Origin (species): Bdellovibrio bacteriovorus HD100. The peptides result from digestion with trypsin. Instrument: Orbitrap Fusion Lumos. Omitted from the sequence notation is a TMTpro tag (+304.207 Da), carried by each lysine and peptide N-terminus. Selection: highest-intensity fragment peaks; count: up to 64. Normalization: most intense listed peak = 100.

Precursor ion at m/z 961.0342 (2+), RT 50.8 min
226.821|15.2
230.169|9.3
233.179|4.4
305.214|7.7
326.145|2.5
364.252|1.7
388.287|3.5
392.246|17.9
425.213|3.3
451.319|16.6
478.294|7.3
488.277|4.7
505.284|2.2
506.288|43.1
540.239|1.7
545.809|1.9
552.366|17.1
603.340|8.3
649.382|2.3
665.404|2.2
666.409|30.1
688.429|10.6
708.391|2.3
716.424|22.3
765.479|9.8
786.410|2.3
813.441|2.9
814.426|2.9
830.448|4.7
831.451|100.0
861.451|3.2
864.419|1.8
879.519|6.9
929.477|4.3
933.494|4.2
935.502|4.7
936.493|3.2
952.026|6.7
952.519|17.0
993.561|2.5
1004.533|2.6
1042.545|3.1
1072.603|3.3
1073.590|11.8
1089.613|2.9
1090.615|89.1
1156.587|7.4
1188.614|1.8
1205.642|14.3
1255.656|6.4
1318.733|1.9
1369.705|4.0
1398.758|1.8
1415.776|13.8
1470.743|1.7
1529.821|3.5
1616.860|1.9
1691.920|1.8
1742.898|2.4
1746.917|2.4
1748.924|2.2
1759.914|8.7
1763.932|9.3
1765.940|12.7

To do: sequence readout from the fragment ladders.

Charge 2+ and m/z 961.0342 put the neutral mass of the precursor at 1920.054 Da.

Reading the y ions from the C-terminus, with water plus a proton (19.018) as the start:
y1 451.319: +432.301 = K(+304.21)
y2 552.366: +101.047 = T
y3 666.409: +114.043 = N
y4 765.479: +99.070 = V
y5 879.519: +114.040 = N
y6 993.561: +114.042 = N
y7 1090.615: +97.054 = P
y8 1205.642: +115.027 = D
y9 1318.733: +113.091 = L/I
y10 1415.776: +97.043 = P
y11 1529.821: +114.045 = N
MH+ exceeds the last y ion by 391.24, corresponding to S with the terminal +304.21

The b series goes from the N-terminus, and its starting value is a proton (1.007):
b1 392.246: +391.239 = S with the terminal +304.21
b2 506.288: +114.042 = N
b3 603.340: +97.052 = P
b4 716.424: +113.084 = L/I
b5 831.451: +115.027 = D
b7 1042.545: +211.094 = a gap that fits N + P (order open)
b8 1156.587: +114.042 = N
b9 1255.656: +99.069 = V
b10 1369.705: +114.049 = N
b11 1470.743: +101.038 = T
From the final b ion to the whole peptide (MH+ minus water): 432.31 = K(+304.21)

This spectrum was matched to SNPIDPNNVNTK, which has a computed mass of 1920.056 Da. Telling L from I takes more than these masses.

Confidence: 0.99
Peaks accounted for: 305.214: cleaved tag, 326.145: PNN internal, 364.252: a1, 392.246: b1, 425.213: PNNV internal, 451.319: y1, 478.294: a2, 488.277: b2-H2O, 506.288: b2, 545.809: y7++, 552.366: y2, 603.340: b3, 649.382: y3-NH3, 666.409: y3, 688.429: a4, 708.391: y10++, 716.424: b4, 765.479: y4, 813.441: b5-H2O, 814.426: b5-NH3, 831.451: b5, 879.519: y5, 952.026: precursor-H2O++, 952.519: precursor-NH3++, 993.561: y6, 1042.545: b7, 1072.603: y7-H2O, 1073.590: y7-NH3, 1090.615: y7, 1156.587: b8, 1188.614: y8-NH3, 1205.642: y8, 1255.656: b9, 1318.733: y9, 1369.705: b10, 1398.758: y10-NH3, 1415.776: y10, 1470.743: b11, 1529.821: y11